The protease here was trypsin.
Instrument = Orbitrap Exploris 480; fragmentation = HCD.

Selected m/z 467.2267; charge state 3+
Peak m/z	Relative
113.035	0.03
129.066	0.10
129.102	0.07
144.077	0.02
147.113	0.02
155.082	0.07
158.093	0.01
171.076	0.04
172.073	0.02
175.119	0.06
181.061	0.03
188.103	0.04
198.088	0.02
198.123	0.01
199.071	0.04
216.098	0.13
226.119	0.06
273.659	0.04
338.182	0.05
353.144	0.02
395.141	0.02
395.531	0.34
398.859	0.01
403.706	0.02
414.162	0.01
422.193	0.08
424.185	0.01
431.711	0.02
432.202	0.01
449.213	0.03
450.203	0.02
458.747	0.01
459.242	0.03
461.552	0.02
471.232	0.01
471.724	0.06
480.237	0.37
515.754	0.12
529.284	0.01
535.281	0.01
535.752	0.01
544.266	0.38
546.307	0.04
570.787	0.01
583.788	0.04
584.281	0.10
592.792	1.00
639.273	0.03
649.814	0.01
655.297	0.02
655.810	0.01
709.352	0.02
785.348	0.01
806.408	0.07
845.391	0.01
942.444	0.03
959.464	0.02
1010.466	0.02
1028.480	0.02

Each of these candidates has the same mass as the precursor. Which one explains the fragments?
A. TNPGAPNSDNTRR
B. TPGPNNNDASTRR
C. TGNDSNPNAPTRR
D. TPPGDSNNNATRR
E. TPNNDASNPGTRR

Candidate A. Compare the matched b and y ions: 11 for A, 2 for B, 2 for C, 2 for D and 3 for E.

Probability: 99%
Fragment matches:
175.119 → y1 +R
546.307 → y4 +NTR
273.659 → y4++
431.711 → y7++ +NSD
959.464 → y8 +P
480.237 → y8++
515.754 → y9++ +A
544.266 → y10++ +G
592.792 → y11++ +P
395.531 → y11+++
649.814 → y12++ +N
216.098 → b2 +TN
158.093 → y1-NH3
529.284 → y4-NH3
845.391 → y7-NH3
942.444 → y8-NH3
471.232 → y8-H2O++
471.724 → y8-NH3++
535.752 → y10-NH3++
583.788 → y11-H2O++
584.281 → y11-NH3++
198.088 → b2-H2O
199.071 → b2-NH3
353.144 → b4-NH3
424.185 → b5-NH3
188.103 → a2
461.552 → parent-NH3+++
129.066 → int. GA
155.082 → int. PG
226.119 → int. PGA
414.162 → int. PNSD